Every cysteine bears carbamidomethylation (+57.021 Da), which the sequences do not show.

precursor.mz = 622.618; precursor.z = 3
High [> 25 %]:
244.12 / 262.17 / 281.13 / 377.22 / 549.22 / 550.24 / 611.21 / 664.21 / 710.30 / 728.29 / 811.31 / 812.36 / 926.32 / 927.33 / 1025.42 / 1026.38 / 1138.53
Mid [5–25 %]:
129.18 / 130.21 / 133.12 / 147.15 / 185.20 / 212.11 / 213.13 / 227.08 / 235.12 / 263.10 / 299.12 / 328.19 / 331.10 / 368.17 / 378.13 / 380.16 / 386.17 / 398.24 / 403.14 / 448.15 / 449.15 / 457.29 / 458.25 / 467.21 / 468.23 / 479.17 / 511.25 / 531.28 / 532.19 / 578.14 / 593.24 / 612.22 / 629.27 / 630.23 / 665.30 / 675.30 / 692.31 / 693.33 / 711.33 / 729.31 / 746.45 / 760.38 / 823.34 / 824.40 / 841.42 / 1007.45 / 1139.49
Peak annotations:
* 147.15 = y1+
* 227.08 = b2-NH3+
* 244.12 = b2+
* 262.17 = y2+
* 331.10 = b3+
* 377.22 = y3+
* 448.15 = y4+
* 532.19 = y5-NH3+
* 549.22 = y5+
* 611.21 = b6-H2O+
* 629.27 = b6+
* 630.23 = b6+ isotope
* 664.21 = y6+
* 665.30 = y6+ isotope
* 710.30 = b7-H2O+ or b13++
* 728.29 = b7+
* 729.31 = b7+ isotope
* 811.31 = y7+
* 812.36 = y7+ isotope
* 823.34 = b8-H2O+
* 841.42 = b8+
* 926.32 = y8+
* 927.33 = y8+ isotope
* 1007.45 = y9-H2O+
* 1025.42 = y9+
* 1026.38 = y9+ isotope
* 1138.53 = y10+
* 1139.49 = y10+ isotope
Peptide: DQSPNSVIVDFDTADDK
Reliability: almost certain
PTMs: none; Formula: C78H120N20O33; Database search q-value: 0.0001; From protein: Hemolysin-type calcium-binding region (Tery_1355, Q116A6); Residues: 508-524; Protein's organism: Trichodesmium erythraeum

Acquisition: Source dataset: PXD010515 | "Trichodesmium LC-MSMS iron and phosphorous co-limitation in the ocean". The sample originates from Trichodesmium erythraeum IMS101. Proteins were cut into peptides with trypsin. Note that the instrument was Orbitrap Fusion. Fragment m/z values are accurate only to about 0.5.